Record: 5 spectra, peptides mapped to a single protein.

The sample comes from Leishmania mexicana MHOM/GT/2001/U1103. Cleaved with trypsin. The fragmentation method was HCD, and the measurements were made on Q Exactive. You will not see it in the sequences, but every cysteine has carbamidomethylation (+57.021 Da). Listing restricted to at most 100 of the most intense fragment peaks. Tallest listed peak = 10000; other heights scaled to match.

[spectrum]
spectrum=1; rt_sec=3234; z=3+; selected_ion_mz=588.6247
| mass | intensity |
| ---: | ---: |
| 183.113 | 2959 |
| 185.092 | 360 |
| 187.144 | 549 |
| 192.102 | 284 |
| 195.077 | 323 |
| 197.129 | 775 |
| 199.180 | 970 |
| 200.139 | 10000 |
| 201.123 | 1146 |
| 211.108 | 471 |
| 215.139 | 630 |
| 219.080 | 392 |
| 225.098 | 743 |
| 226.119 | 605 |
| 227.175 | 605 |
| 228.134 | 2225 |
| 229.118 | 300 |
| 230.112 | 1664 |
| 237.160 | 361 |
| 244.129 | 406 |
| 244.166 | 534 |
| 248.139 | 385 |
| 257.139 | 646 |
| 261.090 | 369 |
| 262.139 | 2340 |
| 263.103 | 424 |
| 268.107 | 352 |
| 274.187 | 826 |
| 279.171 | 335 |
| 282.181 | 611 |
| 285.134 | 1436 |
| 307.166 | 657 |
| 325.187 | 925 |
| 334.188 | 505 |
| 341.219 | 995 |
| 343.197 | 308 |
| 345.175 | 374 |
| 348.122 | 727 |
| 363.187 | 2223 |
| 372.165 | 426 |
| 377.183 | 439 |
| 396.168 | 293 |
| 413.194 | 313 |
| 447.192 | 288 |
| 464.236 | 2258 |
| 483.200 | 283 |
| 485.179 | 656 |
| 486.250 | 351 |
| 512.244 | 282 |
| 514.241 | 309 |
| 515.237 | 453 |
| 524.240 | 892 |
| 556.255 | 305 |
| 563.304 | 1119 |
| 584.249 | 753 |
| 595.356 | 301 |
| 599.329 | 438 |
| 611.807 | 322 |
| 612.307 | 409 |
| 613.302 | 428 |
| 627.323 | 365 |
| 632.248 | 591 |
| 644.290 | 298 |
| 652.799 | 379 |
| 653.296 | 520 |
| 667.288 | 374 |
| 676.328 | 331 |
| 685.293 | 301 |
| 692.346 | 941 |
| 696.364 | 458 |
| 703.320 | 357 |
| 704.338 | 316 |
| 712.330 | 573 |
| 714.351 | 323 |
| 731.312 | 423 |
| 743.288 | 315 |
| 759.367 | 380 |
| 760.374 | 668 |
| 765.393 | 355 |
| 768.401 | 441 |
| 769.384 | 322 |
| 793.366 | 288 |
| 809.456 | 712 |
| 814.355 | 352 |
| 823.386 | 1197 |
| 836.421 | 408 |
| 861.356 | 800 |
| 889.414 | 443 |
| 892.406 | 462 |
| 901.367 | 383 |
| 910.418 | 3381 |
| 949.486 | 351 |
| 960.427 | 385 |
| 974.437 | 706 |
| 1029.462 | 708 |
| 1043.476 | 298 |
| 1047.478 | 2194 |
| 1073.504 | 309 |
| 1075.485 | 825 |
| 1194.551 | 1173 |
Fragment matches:
183.11  VT-H2O internal
187.14  LT-CO internal
197.13  LT-H2O internal
199.18  LL-CO internal
200.14  a2
201.12  VT internal
211.11  b2-NH3
215.14  LT internal
219.08  SM internal
225.10  HS internal
227.18  LL internal
228.13  b2
229.12  EV internal
230.11  TQ internal
244.13  y2-H2O
257.14  FH-CO internal
261.09  ME internal
262.14  y2
285.13  FH internal
325.19  LTQ-H2O internal
341.22  b3
343.20  LTQ internal
345.18  y3-H2O
348.12  SME internal
363.19  y3
372.17  FHS internal
377.18  TQF internal
413.19  QFH internal
447.19  SMEV internal
464.24  y4
485.18  HSME internal
514.24  TQFH internal
515.24  y9-H2O^2
524.24  y9^2
563.30  y5
652.80  y11-H2O^2
653.30  y11-NH3^2
692.35  y6
703.32  y12-H2O^2
712.33  y12^2
823.39  y7
892.41  y8-H2O
910.42  y8
1029.46  y9-H2O
1047.48  y9
1194.55  y10
Likeliest peptide: NLLTQFHSMEVTTDK
Assignment confidence: 99%

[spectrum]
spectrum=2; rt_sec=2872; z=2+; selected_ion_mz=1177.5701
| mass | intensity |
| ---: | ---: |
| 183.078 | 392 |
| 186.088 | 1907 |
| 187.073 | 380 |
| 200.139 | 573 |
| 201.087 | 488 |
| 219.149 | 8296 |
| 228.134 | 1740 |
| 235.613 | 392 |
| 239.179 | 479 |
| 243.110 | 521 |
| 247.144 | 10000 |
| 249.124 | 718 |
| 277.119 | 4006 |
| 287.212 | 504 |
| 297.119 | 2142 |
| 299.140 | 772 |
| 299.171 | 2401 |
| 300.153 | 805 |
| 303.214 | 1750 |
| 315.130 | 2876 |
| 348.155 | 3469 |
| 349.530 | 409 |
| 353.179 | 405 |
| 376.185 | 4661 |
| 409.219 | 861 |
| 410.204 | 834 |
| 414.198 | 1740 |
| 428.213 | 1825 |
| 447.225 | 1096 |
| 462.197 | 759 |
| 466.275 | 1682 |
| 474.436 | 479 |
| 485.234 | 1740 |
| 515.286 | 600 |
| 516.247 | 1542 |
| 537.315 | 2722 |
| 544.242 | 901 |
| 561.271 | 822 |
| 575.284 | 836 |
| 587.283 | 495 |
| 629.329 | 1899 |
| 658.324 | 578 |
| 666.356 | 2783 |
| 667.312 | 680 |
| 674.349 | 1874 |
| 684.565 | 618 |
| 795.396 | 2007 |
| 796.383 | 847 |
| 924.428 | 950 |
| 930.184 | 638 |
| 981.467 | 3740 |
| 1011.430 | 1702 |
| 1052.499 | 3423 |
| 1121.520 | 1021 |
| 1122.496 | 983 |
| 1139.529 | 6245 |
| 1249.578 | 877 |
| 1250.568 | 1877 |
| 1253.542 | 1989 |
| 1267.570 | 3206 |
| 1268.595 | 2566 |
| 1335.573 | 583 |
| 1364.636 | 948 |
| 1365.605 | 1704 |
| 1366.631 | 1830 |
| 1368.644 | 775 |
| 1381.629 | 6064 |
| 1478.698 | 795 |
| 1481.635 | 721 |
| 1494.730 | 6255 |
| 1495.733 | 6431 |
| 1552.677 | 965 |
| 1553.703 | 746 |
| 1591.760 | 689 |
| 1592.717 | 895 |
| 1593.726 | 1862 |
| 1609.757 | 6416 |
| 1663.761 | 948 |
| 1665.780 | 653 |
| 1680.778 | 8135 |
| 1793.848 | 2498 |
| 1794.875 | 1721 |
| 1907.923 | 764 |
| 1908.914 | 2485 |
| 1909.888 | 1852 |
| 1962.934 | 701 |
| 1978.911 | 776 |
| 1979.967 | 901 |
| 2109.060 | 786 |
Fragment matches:
183.08  EA-H2O internal
186.09  AN internal
187.07  AD internal
200.14  NL-CO internal
201.09  EA internal
219.15  a2
228.13  NL internal
243.11  NQ internal
247.14  b2
249.12  FE-CO internal
277.12  FE internal
297.12  EAN-H2O internal
299.17  ANL internal
300.15  LAD internal
303.21  y2
315.13  EAN internal
348.16  FEA internal
376.19  b3
414.20  NLAD internal
428.21  EANL internal
447.23  b4
462.20  FEAN internal
466.28  y3
537.32  y4
544.24  b5-NH3
561.27  b5
666.36  y5
674.35  b6
795.40  y6
796.38  y14-H2O^2
924.43  y7
981.47  y8
1052.50  y9
1121.52  y10-H2O
1122.50  y10-NH3
1139.53  y10
1249.58  y11-H2O
1250.57  y11-NH3
1267.57  y11
1381.63  y12
1494.73  y13
1495.73  y13+i
1592.72  y14-NH3
1609.76  y14
1663.76  y15-NH3
1680.78  y15
1793.85  y16
1907.92  y17
1978.91  y18
Likeliest peptide: VFEANLADLNQSAGEEEAYRK
Assignment confidence: 99%

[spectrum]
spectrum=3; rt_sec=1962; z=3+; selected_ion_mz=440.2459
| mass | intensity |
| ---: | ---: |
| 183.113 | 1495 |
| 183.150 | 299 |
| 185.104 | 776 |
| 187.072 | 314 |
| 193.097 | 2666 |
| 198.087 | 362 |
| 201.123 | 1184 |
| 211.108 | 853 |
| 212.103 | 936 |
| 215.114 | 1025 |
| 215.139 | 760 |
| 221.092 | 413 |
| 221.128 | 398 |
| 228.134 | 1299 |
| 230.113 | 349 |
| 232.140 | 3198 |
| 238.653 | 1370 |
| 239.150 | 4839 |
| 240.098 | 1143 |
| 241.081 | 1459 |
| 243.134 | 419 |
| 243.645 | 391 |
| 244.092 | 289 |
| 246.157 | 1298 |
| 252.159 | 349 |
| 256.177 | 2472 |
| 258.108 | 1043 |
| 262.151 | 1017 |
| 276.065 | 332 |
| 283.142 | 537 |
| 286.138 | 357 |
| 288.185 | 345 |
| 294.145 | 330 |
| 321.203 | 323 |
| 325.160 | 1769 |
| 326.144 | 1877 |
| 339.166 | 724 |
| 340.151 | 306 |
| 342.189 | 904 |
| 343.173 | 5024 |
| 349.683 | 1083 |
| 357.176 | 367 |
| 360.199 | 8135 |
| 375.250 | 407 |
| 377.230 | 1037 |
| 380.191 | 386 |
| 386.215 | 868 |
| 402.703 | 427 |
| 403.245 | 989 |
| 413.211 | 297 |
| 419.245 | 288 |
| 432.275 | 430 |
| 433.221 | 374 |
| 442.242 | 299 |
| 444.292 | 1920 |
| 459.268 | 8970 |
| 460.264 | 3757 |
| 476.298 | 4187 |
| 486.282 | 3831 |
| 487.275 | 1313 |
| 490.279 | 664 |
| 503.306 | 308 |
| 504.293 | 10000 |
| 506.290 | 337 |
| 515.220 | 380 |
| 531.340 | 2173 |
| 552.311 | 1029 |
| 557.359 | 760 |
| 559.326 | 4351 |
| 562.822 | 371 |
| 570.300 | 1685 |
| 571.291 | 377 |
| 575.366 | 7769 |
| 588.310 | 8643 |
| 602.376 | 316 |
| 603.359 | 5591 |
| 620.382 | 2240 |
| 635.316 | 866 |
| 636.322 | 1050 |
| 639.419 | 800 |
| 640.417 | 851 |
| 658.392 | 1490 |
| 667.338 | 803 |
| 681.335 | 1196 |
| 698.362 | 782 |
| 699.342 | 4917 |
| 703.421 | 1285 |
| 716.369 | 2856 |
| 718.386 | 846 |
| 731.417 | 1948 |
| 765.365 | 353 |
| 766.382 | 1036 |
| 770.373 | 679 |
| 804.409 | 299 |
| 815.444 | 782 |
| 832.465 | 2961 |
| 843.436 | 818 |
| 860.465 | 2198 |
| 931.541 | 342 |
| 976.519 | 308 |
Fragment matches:
183.11  TV-H2O internal
201.12  TV internal
215.11  y2-NH3
228.13  VQ internal
230.11  QE-CO internal
232.14  y2
239.15  b2-NH3
240.10  QE-H2O internal
243.65  b4-H2O^2
256.18  b2
258.11  QE internal
339.17  VQE-H2O internal
342.19  y3-H2O
343.17  y3-NH3
349.68  y6-H2O^2
357.18  VQE internal
360.20  y3
375.25  a3
386.22  b3-NH3
403.25  b3
442.24  y4-NH3
459.27  y4
476.30  a4
486.28  b4-H2O
504.29  b4
570.30  y5-H2O
575.37  a5
588.31  y5
603.36  b5
698.36  y6-H2O
699.34  y6-NH3
703.42  a6
716.37  y6
731.42  b6
815.44  y7
832.47  a7
843.44  b7-NH3
860.47  b7
Likeliest peptide: VRFTVQEVQGR
Assignment confidence: 99%

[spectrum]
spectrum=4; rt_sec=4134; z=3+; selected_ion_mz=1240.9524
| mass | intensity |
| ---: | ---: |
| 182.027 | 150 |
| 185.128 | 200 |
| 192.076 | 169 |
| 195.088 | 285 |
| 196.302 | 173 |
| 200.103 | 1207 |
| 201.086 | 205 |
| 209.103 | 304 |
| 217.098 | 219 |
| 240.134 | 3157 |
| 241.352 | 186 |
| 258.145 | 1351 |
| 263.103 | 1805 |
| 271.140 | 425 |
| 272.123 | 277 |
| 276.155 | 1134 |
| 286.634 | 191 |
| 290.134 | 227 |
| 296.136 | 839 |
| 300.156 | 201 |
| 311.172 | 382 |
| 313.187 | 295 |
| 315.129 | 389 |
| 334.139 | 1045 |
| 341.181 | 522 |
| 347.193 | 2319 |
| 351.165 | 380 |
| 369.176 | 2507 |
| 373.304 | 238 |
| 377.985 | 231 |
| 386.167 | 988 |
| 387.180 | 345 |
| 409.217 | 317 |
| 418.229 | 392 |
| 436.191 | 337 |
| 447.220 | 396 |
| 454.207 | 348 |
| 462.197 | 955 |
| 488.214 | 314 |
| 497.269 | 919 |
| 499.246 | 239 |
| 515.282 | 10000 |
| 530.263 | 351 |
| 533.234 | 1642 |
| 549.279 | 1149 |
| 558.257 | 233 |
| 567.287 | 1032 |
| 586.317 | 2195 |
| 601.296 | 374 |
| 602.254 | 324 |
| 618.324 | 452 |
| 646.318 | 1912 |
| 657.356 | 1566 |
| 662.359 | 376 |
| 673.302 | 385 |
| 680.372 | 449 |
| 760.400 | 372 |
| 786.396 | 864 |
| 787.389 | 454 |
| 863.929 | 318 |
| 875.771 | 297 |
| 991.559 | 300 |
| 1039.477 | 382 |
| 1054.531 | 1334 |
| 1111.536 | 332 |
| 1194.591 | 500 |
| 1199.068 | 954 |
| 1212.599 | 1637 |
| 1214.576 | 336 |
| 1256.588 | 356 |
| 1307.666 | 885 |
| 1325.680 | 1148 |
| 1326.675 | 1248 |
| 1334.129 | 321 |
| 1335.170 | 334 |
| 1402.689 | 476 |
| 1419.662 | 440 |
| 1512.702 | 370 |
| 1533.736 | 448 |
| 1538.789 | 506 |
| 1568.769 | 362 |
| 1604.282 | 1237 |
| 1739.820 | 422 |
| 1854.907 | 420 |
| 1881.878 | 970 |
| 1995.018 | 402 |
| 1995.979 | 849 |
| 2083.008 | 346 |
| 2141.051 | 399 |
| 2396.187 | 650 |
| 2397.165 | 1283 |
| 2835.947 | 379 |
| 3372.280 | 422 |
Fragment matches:
185.13  AL internal
195.09  HG internal
200.10  AQ internal
201.09  EA internal
209.10  AH internal
240.13  AAP internal
258.15  y5^2
263.10  b2
271.14  AQA internal
272.12  EAA internal
276.16  y2
296.14  SAH internal
300.16  VEA internal
311.17  AAPA internal
313.19  QAL internal
315.13  DAQ internal
334.14  b3
347.19  y3
369.18  EAAP internal
386.17  DAQA internal
409.22  LSAH internal
418.23  y4
462.20  b4
497.27  y5-H2O
515.28  y5
533.23  b5
586.32  y6
618.32  a6
646.32  b6
657.36  y7
786.40  y8
863.93  y16^2
1054.53  b10
1194.59  b12-H2O
1212.60  b12
1214.58  y12
1307.67  b13-H2O
1325.68  b13
1326.68  b13+i
1402.69  y27^2
2141.05  y20
Likeliest peptide: FDAQALLSAHGTIPASVEADQREVEEAVEAAPAAEK
Assignment confidence: 99%

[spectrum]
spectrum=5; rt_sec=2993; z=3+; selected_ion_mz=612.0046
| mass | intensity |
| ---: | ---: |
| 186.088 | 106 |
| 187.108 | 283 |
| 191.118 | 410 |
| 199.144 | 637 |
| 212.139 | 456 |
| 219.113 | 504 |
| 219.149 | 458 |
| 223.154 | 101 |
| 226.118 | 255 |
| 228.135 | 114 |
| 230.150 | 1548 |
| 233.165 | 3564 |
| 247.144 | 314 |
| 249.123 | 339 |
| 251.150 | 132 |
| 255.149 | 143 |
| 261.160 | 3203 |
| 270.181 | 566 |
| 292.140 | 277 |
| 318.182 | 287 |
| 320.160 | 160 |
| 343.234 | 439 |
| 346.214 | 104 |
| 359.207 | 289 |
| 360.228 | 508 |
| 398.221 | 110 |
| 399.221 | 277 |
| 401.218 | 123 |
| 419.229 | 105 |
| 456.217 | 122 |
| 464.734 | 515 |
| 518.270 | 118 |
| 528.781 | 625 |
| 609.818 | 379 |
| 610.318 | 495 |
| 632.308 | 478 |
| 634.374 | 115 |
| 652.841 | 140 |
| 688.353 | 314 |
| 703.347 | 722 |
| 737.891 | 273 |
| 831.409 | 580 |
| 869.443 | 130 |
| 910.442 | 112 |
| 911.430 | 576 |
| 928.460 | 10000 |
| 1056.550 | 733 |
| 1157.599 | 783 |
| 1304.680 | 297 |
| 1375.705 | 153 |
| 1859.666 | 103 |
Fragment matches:
186.09  AN internal
191.12  AF-CO internal
199.14  VV internal
212.14  TK-H2O internal
219.11  AF internal
219.15  FV-CO internal
226.12  PQ internal
230.15  TK internal
233.17  a2
247.14  FV internal
249.12  FT internal
261.16  b2
270.18  VVA internal
318.18  VAF internal
320.16  AFT internal
346.21  FVV internal
360.23  b3
419.23  VAFT internal
456.22  y8-NH3^2
464.73  y8^2
518.27  y4
528.78  y9^2
632.31  y5
652.84  y11^2
688.35  y12^2
703.35  y6
737.89  y13^2
831.41  y7
910.44  y8-H2O
911.43  y8-NH3
928.46  y8
1056.55  y9
1157.60  y10
1304.68  y11
1375.71  y12
Likeliest peptide: LFVVAFTKPQANQQSR
Assignment confidence: 99%

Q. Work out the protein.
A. Small ribosomal subunit protein eS1 (LmxM_34_0400a_1, E8NHI0).

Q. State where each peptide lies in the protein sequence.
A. VFEANLADLNQSAGEEEAYRK (66-86), VRFTVQEVQGR (87-97), NLLTQFHSMEVTTDK (98-112), LFVVAFTKPQANQQSR (140-155), FDAQALLSAHGTIPASVEADQREVEEAVEAAPAAEK (226-261).

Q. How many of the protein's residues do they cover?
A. The sequence coverage is 99 of 264 residues, equal to 38%.